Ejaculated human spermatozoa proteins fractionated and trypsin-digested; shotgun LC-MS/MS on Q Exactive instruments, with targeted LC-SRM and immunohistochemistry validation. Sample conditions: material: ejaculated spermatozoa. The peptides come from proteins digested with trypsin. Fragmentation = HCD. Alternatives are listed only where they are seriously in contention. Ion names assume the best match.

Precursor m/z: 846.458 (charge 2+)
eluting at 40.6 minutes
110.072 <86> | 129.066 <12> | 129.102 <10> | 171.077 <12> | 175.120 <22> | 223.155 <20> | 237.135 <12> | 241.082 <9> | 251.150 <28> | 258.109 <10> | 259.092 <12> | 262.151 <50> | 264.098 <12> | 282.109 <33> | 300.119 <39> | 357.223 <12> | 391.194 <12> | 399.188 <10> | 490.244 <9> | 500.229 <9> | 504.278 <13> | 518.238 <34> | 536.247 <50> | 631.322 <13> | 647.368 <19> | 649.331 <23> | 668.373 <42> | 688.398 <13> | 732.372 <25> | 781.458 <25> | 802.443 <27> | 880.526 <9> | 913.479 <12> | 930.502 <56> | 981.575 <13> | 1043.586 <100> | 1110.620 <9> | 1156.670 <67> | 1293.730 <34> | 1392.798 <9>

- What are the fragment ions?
  175.120 y1 +R, 262.151 y2 +S, 391.194 y3 +E, 504.278 y4 +I, 688.398 y6 +AI, 802.443 y7 +N, 930.502 y8 +Q, 1043.586 y9 +I, 1156.670 y10 +L, 1293.730 y11 +H, 647.368 y11(2+), 1392.798 y12 +V, 300.119 b2 +(+42.01)-EQ, 399.188 b3 +V, 536.247 b4 +H, 649.331 b5 +L, 913.479 y8-17, 282.109 b2-18, 518.238 b4-18, 631.322 b5-18, 223.155 HL-28 internal, 237.135 VH internal, 251.150 HL internal, 110.072 imm(H)

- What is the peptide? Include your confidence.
  (+42.01)-EQVHLIQNAIIESR
ID confidence: confident

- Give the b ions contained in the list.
  b2, b3, b4 and b5.

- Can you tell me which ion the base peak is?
  The peak at m/z 1043.586 is y9: the last 9 residues (IQNAIIESR), charge 1+.

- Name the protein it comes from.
  Izumo sperm-egg fusion protein 4 (IZUMO4, Q1ZYL8), residues 112 to 125.